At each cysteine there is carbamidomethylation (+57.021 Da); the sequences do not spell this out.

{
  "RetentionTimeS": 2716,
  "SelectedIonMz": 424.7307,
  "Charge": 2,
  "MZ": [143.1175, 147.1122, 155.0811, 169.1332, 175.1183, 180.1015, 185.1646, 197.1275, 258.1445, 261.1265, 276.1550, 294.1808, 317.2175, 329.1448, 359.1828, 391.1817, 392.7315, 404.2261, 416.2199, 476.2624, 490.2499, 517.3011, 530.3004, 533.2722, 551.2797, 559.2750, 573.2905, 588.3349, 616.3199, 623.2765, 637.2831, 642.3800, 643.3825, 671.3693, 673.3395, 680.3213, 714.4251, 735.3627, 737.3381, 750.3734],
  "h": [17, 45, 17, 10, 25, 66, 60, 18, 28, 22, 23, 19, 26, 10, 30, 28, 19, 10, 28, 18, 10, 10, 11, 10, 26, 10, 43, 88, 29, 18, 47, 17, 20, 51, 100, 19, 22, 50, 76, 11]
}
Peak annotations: y1+ at 147.1122, y3+ at 317.2175, y5+ at 517.3011, y6+ at 588.3349, y7+ at 735.3627, b2+ at 261.1265, y7-CH4SO+ at 671.3693, y7-H2O++ at 359.1828, b2-CH4SO+ at 197.1275, precursor-CH4SO++ at 392.7315, precursor-NH3++ at 416.2199, AAEG internal at 329.1448
Call: IM[+15.9949]AAEGIK (secure, 99%)
Elemental formula: C36H65N9O12S
Calculated monoisotopic mass: 847.4473 Da
Precursor mass error: -0.6 ppm
Intensity explained: 33%
Cleavages seen: 5 of 7
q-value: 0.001
Residues the ladder does not order: A4-E5, G6-I7

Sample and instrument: Conditions of this sample: organism: Bdellovibrio bacteriovorus; material: cells; extract: whole cell extract; method: Q Exactive, HCD, 120 min gradient. The protein sample was treated with trypsin for digestion. MS/MS fragmentation: HCD.